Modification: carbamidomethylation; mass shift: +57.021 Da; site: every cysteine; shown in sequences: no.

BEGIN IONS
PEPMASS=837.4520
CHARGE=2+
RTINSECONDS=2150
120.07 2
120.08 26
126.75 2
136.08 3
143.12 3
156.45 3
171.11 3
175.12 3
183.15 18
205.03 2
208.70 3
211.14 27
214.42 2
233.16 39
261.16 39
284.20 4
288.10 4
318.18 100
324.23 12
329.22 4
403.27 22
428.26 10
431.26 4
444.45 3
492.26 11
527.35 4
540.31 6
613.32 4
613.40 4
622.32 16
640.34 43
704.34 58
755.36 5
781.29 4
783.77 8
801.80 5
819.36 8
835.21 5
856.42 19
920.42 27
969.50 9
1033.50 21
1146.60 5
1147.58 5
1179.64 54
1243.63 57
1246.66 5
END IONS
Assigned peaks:
imm(F): 120.08
int LG-CO: 143.12
int LG: 171.11
y_1: 175.12
int LP-CO: 183.15
int LP: 211.14
a_2: 233.16
b_2: 261.16
int LGL: 284.20
b_3: 318.18
int LPL: 324.23
a_4: 403.27
y_4-CH4SO: 428.26
b_4: 431.26
y_4: 492.26
int PLLTD: 540.31
y_11-H2O++: 613.32
y_11++: 622.32
y_6-CH4SO: 640.34
y_6: 704.34
y_7: 819.36
y_8-CH4SO: 856.42
y_8: 920.42
y_9-CH4SO: 969.50
y_9: 1033.50
y_11-CH4SO: 1179.64
y_11: 1243.63
Best candidate: FLGLPLLTDPDM(+15.99)VAR
Confidence: confident, 99%
Close rivals: -
Modifications: oxidation on M12; Molecular formula: C76H124N18O22S; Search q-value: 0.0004; Source protein: Endochitinase At2g43620 (At2g43620, O22841); Residues: 200-214; Observed mass: 1672.889 Da

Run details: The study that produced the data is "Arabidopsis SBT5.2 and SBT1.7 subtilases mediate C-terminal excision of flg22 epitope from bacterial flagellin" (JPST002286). Conditions of this sample: organism: Arabidopsis thaliana; strain: Columbia; material: native 2D gel piece of submerged culture medium; genotype: wild type; medium: B5 liquid medium with 1% sucrose; extract: in-gel Lys-C/trypsin digest. Protein cleavage by trypsin. Fragmentation: HCD; instrument: Q Exactive.